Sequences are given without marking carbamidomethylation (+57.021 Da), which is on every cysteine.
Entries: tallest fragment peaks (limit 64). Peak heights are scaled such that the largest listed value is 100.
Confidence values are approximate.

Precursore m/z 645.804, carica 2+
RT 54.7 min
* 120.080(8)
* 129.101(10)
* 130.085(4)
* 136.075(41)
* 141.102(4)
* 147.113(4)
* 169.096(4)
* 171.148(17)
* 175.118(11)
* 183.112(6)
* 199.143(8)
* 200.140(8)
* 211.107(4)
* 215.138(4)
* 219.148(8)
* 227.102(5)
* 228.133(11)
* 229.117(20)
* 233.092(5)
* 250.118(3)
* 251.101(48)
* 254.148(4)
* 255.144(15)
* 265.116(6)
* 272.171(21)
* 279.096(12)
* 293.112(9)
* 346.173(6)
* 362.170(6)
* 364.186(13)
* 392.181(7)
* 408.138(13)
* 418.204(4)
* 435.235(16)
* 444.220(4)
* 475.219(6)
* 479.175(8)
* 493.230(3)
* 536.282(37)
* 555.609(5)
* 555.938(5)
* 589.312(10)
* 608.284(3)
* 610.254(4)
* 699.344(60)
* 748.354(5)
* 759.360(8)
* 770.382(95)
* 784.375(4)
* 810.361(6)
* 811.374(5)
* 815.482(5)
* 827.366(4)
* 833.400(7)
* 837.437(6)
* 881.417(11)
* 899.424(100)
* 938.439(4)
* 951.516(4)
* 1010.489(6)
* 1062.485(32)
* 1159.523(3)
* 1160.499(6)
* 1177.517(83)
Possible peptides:
#1 IN[Deamidated]YEAYTYPR, 0.80
#2 LN[Deamidated]YEAYTYPR, 0.15
Neutral mass: 1289.593 Da
Labelled peaks, taking the likeliest candidate:
  136.075 Imm-Y
  175.118 y1
  211.107 b2-H2O
  229.117 b2
  251.101 int. N[Deamidated]Y-CO
  255.144 y2-NH3
  265.116 int. YT
  272.171 y2
  279.096 int. N[Deamidated]Y
  293.112 int. YE
  362.170 int. TYP
  364.186 a3
  392.181 b3
  408.138 int. N[Deamidated]YE
  418.204 y3-NH3
  435.235 y3
  479.175 int. N[Deamidated]YEA
  536.282 y4
  699.344 y5
  770.382 y6
  881.417 y7-H2O
  899.424 y7
  1062.485 y8
  1177.517 y9

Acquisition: The analysed material came from Lathyrus oleraceus. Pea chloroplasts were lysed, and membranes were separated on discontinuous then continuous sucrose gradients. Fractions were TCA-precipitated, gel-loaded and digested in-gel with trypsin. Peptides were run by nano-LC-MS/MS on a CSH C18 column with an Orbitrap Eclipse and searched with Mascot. The sample: material: chloroplast membrane fraction; extract: sucrose gradient membrane fraction, in-gel tryptic digest. Protease used: trypsin. Instrument | Orbitrap Eclipse.